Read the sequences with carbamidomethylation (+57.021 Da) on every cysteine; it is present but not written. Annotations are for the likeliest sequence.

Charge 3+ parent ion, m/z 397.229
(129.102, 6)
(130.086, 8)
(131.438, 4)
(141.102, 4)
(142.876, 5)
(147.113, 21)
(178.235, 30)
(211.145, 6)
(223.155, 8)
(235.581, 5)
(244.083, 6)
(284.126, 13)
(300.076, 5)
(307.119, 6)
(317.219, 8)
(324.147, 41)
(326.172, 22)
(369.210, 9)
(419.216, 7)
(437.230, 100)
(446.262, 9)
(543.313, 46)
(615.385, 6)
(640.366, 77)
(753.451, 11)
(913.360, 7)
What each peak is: {"147.113": "y_1", "317.219": "y_3", "446.262": "y_4", "543.313": "y_5", "640.366": "y_6", "753.451": "y_7", "437.230": "b_3", "129.102": "y_1-H2O", "130.086": "y_1-NH3", "419.216": "b_3-H2O", "211.145": "internal-IP", "284.126": "internal-PEG", "324.147": "internal-WH"}
Sequence: IWHIPPEGLK (very strong)
Explained intensity: 75% | Bonds covered: 6 of 9 | Precursor neutral mass: 1188.665 Da

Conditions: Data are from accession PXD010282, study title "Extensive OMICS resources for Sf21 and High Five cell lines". Species in the dataset: Spodoptera frugiperda and Trichoplusia ni. The sample: strain: High Five; material: cells; extract: tryptic peptides, high pH reversed-phase prefractionated; method: MaxQuant Andromeda peak list, HCD FTMS. Proteolysis: trypsin. The software merged each recognised isotope cluster into one peak at charge 1.